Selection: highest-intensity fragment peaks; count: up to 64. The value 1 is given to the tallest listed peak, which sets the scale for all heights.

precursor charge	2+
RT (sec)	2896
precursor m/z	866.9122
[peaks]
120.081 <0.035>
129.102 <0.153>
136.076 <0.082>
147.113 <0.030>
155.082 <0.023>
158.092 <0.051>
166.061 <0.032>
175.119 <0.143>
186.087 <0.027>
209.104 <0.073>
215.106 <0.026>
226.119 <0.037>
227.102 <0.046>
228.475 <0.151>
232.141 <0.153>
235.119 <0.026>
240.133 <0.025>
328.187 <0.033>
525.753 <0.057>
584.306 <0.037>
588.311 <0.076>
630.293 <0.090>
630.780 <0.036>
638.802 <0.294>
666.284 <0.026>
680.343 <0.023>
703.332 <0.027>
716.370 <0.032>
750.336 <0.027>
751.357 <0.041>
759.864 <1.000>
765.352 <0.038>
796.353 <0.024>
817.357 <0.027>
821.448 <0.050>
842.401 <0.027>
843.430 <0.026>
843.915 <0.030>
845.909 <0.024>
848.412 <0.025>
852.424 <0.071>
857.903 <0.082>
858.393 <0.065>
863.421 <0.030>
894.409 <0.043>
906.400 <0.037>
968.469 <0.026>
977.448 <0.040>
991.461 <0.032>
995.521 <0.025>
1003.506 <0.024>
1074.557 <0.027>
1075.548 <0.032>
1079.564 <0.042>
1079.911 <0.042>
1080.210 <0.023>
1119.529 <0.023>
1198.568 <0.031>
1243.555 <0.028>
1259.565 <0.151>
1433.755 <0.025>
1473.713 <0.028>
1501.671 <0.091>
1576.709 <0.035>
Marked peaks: [(175.119, "y1"), (232.141, "y2"), (666.284, "y6"), (765.352, "y7"), (894.409, "y8"), (525.753, "y9(2+)"), (638.802, "y11(2+)"), (703.332, "y12(2+)"), (759.864, "y13(2+)"), (215.106, "b2"), (328.187, "b3"), (968.469, "b8"), (1198.568, "b10"), (1501.671, "b13"), (751.357, "b13(2+)"), (158.092, "y1-NH3"), (1259.565, "y11-NH3"), (630.293, "y11-NH3(2+)"), (857.903, "precursor-H2O(2+)"), (858.393, "precursor-NH3(2+)"), (227.102, "int(EP)")]
Call: VDLEPEREVMSSEGR
Reliability: 0.99
Modified residues: none; Elemental formula: C70H117N21O28S; Monoisotopic mass: 1731.8098 Da; Precursor mass error: +0.0 ppm; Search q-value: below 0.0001; Source protein: Ras-related protein Rap-2c (RAP2C, Q9Y3L5); Organism: Homo sapiens; Precursor neutral mass: 1731.810 Da; Residues whose order the peaks leave open: V1-D2, P5-E6, S11-E13

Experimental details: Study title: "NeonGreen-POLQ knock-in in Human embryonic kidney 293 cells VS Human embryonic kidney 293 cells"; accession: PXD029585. Organism of origin: Homo sapiens. Nuclear extracts (5 mg) immunoprecipitated with mNeonGreen-Trap magnetic agarose beads, on-bead trypsin/LysC digestion, C18 StageTip desalting; label-free nanoLC-MS/MS on Orbitrap Exploris 480. Proteins were subjected to digestion with trypsin. Mass spectrometer: Orbitrap Exploris 480. Fragmentation method: HCD.